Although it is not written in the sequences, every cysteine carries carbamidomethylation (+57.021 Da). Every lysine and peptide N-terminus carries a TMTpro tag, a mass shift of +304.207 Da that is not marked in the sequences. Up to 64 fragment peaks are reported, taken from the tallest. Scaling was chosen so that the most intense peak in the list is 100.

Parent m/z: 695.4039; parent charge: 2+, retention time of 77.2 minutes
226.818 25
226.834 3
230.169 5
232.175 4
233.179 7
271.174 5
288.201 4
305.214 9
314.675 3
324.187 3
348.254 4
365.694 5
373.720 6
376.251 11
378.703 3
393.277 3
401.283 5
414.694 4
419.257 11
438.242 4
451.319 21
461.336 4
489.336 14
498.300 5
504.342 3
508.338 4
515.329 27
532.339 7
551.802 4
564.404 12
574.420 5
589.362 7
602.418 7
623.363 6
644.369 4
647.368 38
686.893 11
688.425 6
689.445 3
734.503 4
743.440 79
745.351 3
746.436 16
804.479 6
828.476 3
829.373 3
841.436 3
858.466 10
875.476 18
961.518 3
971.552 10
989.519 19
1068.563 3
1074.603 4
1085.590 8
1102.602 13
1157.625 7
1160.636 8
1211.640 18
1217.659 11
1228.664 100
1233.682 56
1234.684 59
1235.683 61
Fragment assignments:
288.201 y(2) +LR
401.283 y(3) +L
515.329 y(4) +N
644.369 y(5) +E
743.440 y(6) +V
858.466 y(7) +D
971.552 y(8) +L
419.257 b(1) +N
532.339 b(2) +L
647.368 b(3) +D
746.436 b(4) +V
875.476 b(5) +E
989.519 b(6) +N
1102.602 b(7) +L
271.174 y(2)-NH3
498.300 y(4)-NH3
841.436 y(7)-NH3
504.342 a(2)
961.518 a(6)
1074.603 a(7)
686.893 p-NH3^2+
305.214 cleaved tag
Leading candidate: NLDVENLLR
Confidence: confident, 99%
PTMs: only the fixed ones
Monoisotopic mass: 1388.7948 Da
Observed mass: 1388.793 Da

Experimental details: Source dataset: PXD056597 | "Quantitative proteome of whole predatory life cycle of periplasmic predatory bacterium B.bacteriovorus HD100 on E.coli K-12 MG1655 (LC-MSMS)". Sample from Bdellovibrio bacteriovorus HD100. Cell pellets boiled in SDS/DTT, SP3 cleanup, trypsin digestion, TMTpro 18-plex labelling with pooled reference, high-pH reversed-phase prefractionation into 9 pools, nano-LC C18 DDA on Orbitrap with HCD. Sample conditions: strain: HD100 and K-12 MG1655; material: cell pellet; genotype: wild type; medium: Ca/HEPES buffer. Enzyme used for proteolysis: trypsin. The measurements were made on Orbitrap Fusion Lumos.